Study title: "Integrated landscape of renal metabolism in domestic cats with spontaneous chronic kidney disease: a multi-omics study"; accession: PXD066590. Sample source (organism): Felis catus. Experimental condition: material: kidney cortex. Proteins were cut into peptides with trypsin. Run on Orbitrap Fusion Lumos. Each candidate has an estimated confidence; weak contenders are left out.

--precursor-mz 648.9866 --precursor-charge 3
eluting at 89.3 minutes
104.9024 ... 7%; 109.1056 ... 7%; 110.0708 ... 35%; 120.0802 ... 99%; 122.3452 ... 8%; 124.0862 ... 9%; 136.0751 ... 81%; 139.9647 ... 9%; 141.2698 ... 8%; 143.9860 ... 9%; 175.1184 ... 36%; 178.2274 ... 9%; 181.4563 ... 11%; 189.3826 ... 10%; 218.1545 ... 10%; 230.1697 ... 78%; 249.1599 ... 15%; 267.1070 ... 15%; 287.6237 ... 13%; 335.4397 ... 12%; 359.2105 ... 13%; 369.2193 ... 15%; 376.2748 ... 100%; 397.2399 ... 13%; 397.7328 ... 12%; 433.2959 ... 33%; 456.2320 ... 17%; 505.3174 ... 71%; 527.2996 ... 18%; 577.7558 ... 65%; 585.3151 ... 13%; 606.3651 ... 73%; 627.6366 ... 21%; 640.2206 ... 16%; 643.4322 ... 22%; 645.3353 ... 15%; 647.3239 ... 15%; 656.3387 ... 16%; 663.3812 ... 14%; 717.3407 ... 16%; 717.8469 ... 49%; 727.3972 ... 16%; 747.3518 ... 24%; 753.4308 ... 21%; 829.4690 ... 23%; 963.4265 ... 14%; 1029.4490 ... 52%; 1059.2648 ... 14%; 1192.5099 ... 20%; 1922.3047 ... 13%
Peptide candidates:
- YLLHEEEDYFTEK[TMT6plex] (prob. 0.99)
Chemical formula: C87[13C]4H130N17[15N]O29
Mass error: +1.2 ppm
Precursor neutral mass: 1943.938 Da
Peak identities: immonium H = 110.0708, immonium F = 120.0802, immonium Y = 136.0751, cleaved tag = 230.1697, a2 = 249.1599, internal-HE = 267.1070, y1 = 376.2748, y2 = 505.3174, b4 = 527.2996, y3 = 606.3651, b5 = 656.3387, y4 = 753.4308, b8 = 1029.4490, b9 = 1192.5099